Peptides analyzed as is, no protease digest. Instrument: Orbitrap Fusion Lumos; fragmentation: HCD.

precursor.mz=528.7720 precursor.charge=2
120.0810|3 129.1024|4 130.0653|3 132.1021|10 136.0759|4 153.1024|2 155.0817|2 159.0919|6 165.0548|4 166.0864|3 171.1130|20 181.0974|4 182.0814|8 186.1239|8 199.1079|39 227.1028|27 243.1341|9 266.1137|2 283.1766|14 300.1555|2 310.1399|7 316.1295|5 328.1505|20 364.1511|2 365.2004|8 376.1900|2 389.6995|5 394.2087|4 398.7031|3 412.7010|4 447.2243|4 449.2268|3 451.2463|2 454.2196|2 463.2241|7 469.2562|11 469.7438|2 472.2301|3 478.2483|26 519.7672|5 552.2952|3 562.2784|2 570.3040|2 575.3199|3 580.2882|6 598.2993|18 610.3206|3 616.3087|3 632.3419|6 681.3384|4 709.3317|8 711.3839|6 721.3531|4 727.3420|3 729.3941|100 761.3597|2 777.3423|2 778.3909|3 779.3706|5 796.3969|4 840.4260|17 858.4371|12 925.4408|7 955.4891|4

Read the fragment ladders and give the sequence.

The neutral mass calculated from the precursor m/z 528.7720 and charge 2+ is 1055.529 Da.

From a start of water plus a proton (19.018), the y ions read from the C-terminal end:
y1 132.1021: +113.0843 = L/I
y3 447.2243: +315.1222 = maybe E + W; order not shown
y4 575.3199: +128.0956 = K
y5 632.3419: +57.0220 = G
y6 729.3941: +97.0522 = P
y7 858.4371: +129.0430 = E
y8 955.4891: +97.0520 = P
From the last y ion to the whole peptide (MH+): 101.05 = T

b ladder as read from the N-terminus, with a proton (1.007) as the base:
b2 199.1079: +198.1006 = maybe P + T; order not shown
b3 328.1505: +129.0426 = E
b ion 610.3206: +282.1701 = an open gap
b ion 796.3969: +186.0763 = W
b ion 925.4408: +129.0439 = E
From: last b ion; to: whole peptide (MH+ - H2O); difference: 113.09 = L/I

Peptide matched to the spectrum: TPEPGKWEL, computed mass 1055.529 Da. These steps cannot tell L from I.

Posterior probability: 0.99
Annotation: 132.1021 -> y1, 447.2243 -> y3, 575.3199 -> y4, 632.3419 -> y5, 729.3941 -> y6, 365.2004 -> y6^2, 858.4371 -> y7, 955.4891 -> y8, 478.2483 -> y8^2, 199.1079 -> b2, 328.1505 -> b3, 610.3206 -> b6, 796.3969 -> b7, 398.7031 -> b7^2, 925.4408 -> b8, 463.2241 -> b8^2, 243.1341 -> y2-18, 711.3839 -> y6-18, 840.4260 -> y7-18, 181.0974 -> b2-18, 310.1399 -> b3-18, 778.3909 -> b7-18, 779.3706 -> b7-17, 389.6995 -> b7-18^2, 454.2196 -> b8-18^2, 171.1130 -> a2, 300.1555 -> a3, 519.7672 -> p-18^2, 155.0817 -> internal PG, 186.1239 -> internal GK, 227.1028 -> internal PE, 283.1766 -> internal PGK, 316.1295 -> internal WE, 469.2562 -> internal PGKW, 598.2993 -> internal PGKWE, 159.0919 -> W immonium